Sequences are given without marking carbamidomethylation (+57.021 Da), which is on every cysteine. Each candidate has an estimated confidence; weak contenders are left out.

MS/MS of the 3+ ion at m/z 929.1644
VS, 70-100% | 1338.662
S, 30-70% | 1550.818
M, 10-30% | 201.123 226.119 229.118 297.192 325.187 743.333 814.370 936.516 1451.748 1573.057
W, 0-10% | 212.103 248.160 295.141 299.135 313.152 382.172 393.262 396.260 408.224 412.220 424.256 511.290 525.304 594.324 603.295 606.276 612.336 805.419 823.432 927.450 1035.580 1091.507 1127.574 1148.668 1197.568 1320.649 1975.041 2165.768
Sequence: DLAPGAVVSPNTIVLPNSLLAHDQDTK [0.90]
Modified residues: none | Chemical formula: C122H201N33O41 | Theoretical neutral mass: 2784.4658 Da | Precursor mass error: +2.0 ppm | Intensity explained: 75% | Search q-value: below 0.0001 | Order taken from the database: D1-L2, A3-I13, P16-N17, S18-L19, D23-D25, T26-K27
Labelled peaks:
* 201.123 = a_2
* 212.103 = int. PN
* 226.119 = int. APG
* 229.118 = b_2
* 248.160 = y_2
* 295.141 = int. PNT-H2O
* 299.135 = int. SPN
* 313.152 = int. PNT
* 325.187 = int. LPN
* 412.220 = int. LPNS
* 424.256 = int. VLPN
* 511.290 = int. PGAVVS
* 525.304 = int. PNTIV
* 606.276 = y_5
* 743.333 = y_6
* 814.370 = y_7
* 927.450 = y_8
* 1127.574 = y_10
* 1320.649 = y_12-H2O
* 1338.662 = y_12
* 1451.748 = y_13
* 1550.818 = y_14

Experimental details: Sample species: Schistosoma mansoni. Conditions of this sample: material: esophageal fragment; time: adult, 45 days after mouse infection. The enzyme used for digestion was trypsin.